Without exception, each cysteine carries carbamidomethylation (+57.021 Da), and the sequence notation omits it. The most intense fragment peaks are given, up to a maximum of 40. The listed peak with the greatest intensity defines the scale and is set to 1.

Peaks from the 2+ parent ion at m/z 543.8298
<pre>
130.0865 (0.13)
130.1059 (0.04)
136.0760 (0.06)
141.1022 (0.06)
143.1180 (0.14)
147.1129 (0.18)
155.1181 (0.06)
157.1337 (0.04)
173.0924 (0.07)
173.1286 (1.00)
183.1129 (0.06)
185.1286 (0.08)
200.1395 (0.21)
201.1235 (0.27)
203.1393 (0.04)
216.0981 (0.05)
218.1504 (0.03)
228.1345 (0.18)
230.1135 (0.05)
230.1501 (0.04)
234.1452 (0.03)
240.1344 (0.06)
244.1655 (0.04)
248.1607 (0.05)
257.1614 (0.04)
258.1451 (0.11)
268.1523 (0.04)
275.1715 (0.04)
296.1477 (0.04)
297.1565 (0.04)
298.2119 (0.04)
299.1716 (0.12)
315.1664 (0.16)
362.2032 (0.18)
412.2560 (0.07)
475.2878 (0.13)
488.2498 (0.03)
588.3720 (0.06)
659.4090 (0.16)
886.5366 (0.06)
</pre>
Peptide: SINIAILSQK (prob. 99%)
PTMs: none | Calculated mass: 1085.6445 Da | Mass error: +0.5 ppm | Intensity explained: 79% | Bonds covered: 8 of 9 | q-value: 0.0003 | From protein: Afamin (AFM, F7B3I5) | Species: Equus caballus | Neutral mass: 1085.645 Da
Peak annotations: 130.09 = y1-NH3, 147.11 = y1, 157.13 = int(IA-CO), 173.13 = a2, 183.11 = b2-H2O, 185.13 = int(IA), 200.14 = int(IN-CO), 201.12 = b2, 216.10 = int(SQ), 228.13 = int(IN), 257.16 = y2-H2O, 258.15 = y2-NH3, 275.17 = y2, 297.16 = b3-H2O, 298.21 = int(IAI), 299.17 = int(NIA), 315.17 = b3, 362.20 = y3, 412.26 = int(INIA), 475.29 = y4, 588.37 = y5, 659.41 = y6, 886.54 = y8

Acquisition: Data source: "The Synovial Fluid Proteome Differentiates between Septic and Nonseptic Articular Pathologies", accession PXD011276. The sample was obtained from Equus caballus. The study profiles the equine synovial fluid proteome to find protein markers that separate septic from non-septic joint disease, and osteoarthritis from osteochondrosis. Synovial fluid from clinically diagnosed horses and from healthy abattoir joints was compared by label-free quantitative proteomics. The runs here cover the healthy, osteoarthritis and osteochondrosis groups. The sample: material: synovial fluid; health: osteoarthritis; extract: ProteoMiner low-abundance protein enrichment, on-bead tryptic digest. The peptides come from proteins digested with trypsin. Measured on Q Exactive.